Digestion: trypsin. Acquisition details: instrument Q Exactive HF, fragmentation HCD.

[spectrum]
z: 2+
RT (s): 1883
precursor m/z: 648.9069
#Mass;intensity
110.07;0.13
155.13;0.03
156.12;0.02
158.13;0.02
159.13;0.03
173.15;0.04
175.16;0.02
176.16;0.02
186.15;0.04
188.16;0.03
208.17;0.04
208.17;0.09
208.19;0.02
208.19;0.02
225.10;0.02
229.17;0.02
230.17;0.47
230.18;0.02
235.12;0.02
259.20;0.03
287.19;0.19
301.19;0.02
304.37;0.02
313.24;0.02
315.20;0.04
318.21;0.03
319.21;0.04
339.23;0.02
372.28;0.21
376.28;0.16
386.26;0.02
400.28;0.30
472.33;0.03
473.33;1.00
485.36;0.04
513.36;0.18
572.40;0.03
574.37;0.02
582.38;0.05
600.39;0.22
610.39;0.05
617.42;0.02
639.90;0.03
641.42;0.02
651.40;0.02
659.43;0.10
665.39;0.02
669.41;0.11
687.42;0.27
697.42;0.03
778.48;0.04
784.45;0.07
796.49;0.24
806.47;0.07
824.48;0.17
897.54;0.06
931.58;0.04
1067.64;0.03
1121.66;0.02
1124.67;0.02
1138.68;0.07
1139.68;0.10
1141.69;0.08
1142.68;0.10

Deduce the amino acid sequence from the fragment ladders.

Precursor neutral mass is 1295.799 Da (m/z 648.9069, charge state 2+).

Take water plus a proton (19.018) as the start and read the y series from the C-terminus:
y1 376.28: +357.26 = K(+229.16)
y2 473.33: +97.05 = P
y3 610.39: +137.06 = H
y4 697.42: +87.03 = S
y5 784.45: +87.03 = S
y6 897.54: +113.09 = L/I
What remains between the final y ion and the whole peptide (MH+)? 399.27 = a gap that could be A + V, or G + L/I, after taking off the terminal +229.16

b series, read from the N-terminus, starting from a proton (1.007):
b1 287.19: +286.18 = G with the terminal +229.16
b2 400.28: +113.09 = L/I
b3 513.36: +113.08 = L/I
b4 600.39: +87.03 = S
b5 687.42: +87.03 = S
b6 824.48: +137.06 = H
Remaining mass between the last b ion and MH+ - H2O: 454.32 = a gap that could be K(+229.16) + P

The peptide in the match is (tmt)-GILSSHPK(tmt), at 1295.797 Da by calculation. The mass differences alone cannot distinguish L from I.

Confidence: confident
Peaks accounted for:
imm(H): 110.07
int. SH: 225.10
cleaved tag: 230.17
int. HP: 235.12
a1+: 259.20
b1+: 287.19
a2+: 372.28
y1+: 376.28
b2+: 400.28
y2+: 473.33
a3+: 485.36
b3+: 513.36
a4+: 572.40
b4-H2O+: 582.38
b4+: 600.39
y3+: 610.39
precursor-H2O++: 639.90
a5+: 659.43
b5-H2O+: 669.41
b5+: 687.42
y4+: 697.42
y5+: 784.45
a6+: 796.49
b6-H2O+: 806.47
b6+: 824.48
y6+: 897.54